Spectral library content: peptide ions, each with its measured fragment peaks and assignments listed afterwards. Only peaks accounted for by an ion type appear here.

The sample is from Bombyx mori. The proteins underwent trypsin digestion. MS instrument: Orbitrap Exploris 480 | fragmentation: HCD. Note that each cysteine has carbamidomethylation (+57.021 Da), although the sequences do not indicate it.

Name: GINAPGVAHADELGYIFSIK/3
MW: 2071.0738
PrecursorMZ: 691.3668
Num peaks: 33
155.082 170 internal PG
158.093 390 internal NA-CO
171.113 582 b2
186.088 261 internal NA
200.139 96 internal IN-CO
209.105 164 internal AH
228.135 201 internal IN
254.150 244 internal PGV
260.198 210 y2
285.157 930 b3
325.189 179 internal APGV
328.201 114 a4
347.230 300 y3
356.193 175 b4
462.248 180 internal PGVAH
494.301 335 y4
533.285 167 internal PGVAHA
607.385 137 y5
696.862 234 y12^2
732.385 143 y13^2
810.430 188 y15^2
827.470 309 y7
850.440 96 y16-NH3^2
858.955 999 y16^2
894.469 159 y17^2
940.556 106 y8
942.983 100 y18-NH3^2
951.493 114 y18^2
1069.593 132 y9
1184.625 220 y10
1255.661 407 y11
1392.719 249 y12
1463.756 131 y13
Estimated confidence: 99%

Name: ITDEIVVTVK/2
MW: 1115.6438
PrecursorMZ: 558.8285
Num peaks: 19
129.102 679 y1-H2O
130.087 295 y1-NH3
147.113 642 y1
187.145 999 a2
197.129 186 b2-H2O
215.140 574 b2
246.182 184 y2
330.167 144 b3
346.125 305 internal TDE
347.229 509 y3
358.163 398 internal DEI
446.299 415 y4
457.229 322 internal DEIV
459.207 327 b4
545.369 404 y5
658.457 258 y6
787.497 282 y7
902.523 739 y8
1003.571 682 y9
Estimated confidence: 99%

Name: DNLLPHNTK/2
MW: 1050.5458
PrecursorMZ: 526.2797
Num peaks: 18
110.072 160 imm. H
129.103 518 y1-H2O
130.087 194 y1-NH3
147.113 269 y1
202.083 99 a2
212.067 90 b2-H2O
213.051 81 b2-NH3
230.078 999 b2
298.661 51 y5^2
315.168 78 a3
343.162 275 b3
349.161 66 internal PHN
362.205 190 y3
450.209 64 internal PHNT
499.263 157 y4
578.305 91 y5-H2O
596.317 668 y5
709.402 90 y6
Estimated confidence: 99%